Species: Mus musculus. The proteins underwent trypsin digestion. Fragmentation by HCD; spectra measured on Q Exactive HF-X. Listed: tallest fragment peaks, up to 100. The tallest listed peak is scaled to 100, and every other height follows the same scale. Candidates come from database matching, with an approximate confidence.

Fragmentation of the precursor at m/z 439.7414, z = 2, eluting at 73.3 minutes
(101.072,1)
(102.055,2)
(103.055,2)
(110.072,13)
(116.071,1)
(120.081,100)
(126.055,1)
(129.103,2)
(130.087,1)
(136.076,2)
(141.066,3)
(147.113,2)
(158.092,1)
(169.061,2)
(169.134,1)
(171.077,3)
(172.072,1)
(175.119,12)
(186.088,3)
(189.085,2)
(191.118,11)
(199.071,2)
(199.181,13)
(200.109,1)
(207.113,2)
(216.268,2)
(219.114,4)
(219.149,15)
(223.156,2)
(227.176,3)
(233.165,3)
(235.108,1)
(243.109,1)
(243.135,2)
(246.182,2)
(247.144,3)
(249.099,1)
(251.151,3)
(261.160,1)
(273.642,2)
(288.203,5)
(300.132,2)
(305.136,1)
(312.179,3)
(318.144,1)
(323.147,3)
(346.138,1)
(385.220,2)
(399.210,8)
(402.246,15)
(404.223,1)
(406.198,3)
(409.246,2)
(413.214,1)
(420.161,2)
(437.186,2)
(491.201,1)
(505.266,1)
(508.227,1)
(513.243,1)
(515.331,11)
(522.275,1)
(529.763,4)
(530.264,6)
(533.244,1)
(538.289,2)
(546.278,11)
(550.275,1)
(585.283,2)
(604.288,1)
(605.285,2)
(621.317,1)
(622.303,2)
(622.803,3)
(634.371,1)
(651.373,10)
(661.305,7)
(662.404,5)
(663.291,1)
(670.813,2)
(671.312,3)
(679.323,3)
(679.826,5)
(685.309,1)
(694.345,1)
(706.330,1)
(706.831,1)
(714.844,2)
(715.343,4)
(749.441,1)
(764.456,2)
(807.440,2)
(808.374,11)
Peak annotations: 175.119 is y1 | 288.203 is y2 | 402.246 is y3 | 515.331 is y4 | 662.404 is y5 | 158.092 is y1-NH3 | 385.220 is y3-NH3 | 199.071 is b2-H2O | 346.138 is b3-H2O | 102.055 is a1 | 189.085 is a2 | 120.081 is imm(F)
First choice: ESFLNLR
Conf.: very strong, 99%
Modifications: none
Elemental formula: C39H63N11O12
Calculated mass: 877.4658 Da
Share of listed intensity explained: 39%
Cleavages seen: 5 of 6
Taxon: Mus musculus